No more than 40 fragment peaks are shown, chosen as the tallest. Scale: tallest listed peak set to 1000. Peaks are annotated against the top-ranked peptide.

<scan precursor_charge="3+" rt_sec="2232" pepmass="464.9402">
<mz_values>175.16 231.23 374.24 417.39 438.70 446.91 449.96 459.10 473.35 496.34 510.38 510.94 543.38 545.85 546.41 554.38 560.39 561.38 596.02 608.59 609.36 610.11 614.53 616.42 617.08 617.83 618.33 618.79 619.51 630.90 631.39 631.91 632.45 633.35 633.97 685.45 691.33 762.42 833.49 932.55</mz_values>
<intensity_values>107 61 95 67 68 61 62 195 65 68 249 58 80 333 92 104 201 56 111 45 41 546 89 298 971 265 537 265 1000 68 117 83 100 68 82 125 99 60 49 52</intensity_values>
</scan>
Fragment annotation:
| m/z | ion |
|---|---|
| 175.16 | y1 +R |
| 374.24 | y3 +AQ |
| 473.35 | y4 +V |
| 691.33 | y6 +MS |
| 762.42 | y7 +A |
| 932.55 | y9 +VA |
| 231.23 | b1++ +[+304.2071]-R |
| 631.39 | b3 +VA |
| 510.38 | b7++ |
| 545.85 | b8++ +A |
| 610.11 | b9++ +Q |
| 685.45 | b4-NH3 |
| 560.39 | b2 or y5 |
| 459.10 | parent-H2O+++ |
Best match: [+304.2071]-RVAAMSVAQR [99%]
Modified residues: a TMTpro tag on the N-terminus; Elemental formula: C52[13C]7H106N18[15N]2O16S; Calculated monoisotopic mass: 1391.7992 Da; Precursor error: -0.3 ppm; Matched intensity: 33%; Backbone bonds with an ion: 7 of 9; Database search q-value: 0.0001; Organism: Homo sapiens; Neutral mass: 1391.799 Da; Order not fixed by the main ion series: V2-A3, M5-S6

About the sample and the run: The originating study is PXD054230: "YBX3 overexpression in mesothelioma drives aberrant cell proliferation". Biological source: Homo sapiens. The sample: material: cultured cells; mixed conditions: mesothelioma patient-derived cell lines 7T, 8T, 13T and healthy primary control cells. Proteins were proteolysed with trypsin. The mass spectrometer used was Orbitrap Fusion Lumos, with CID as the fragmentation method. The fragment scans are low resolution (about ±0.5 m/z).